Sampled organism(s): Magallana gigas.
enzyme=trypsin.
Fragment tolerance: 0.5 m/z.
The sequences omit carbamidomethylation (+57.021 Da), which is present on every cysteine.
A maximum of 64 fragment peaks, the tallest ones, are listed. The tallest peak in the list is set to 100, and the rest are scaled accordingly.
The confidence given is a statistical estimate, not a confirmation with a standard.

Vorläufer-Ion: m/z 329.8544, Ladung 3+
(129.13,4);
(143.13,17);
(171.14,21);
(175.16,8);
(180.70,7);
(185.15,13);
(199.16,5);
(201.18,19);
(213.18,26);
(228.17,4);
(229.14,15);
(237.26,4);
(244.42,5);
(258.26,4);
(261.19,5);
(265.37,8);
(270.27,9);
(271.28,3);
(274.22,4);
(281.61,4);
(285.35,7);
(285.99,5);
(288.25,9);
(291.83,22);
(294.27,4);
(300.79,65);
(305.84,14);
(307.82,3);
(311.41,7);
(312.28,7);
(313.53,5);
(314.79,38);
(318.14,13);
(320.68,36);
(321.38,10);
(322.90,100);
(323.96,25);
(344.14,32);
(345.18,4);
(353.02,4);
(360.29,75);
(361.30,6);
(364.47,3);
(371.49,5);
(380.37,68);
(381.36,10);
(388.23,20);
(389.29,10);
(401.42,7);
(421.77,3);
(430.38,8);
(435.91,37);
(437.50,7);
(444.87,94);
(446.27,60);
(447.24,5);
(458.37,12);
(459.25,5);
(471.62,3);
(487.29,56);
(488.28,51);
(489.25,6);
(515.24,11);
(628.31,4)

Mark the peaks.
175.16 y1 +R, 288.25 y2 +L, 401.42 y3 +I, 265.37 y4^2 +K, 322.90 y5^2 +D, 380.37 y6^2 +D, 444.87 y7^2 +E, 229.14 b2 +VE, 344.14 b3 +D, 294.27 b5^2 +DK, 270.27 y2-H2O, 201.18 a2 or y3^2

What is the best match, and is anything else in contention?
1. VEDDKILR, 0.99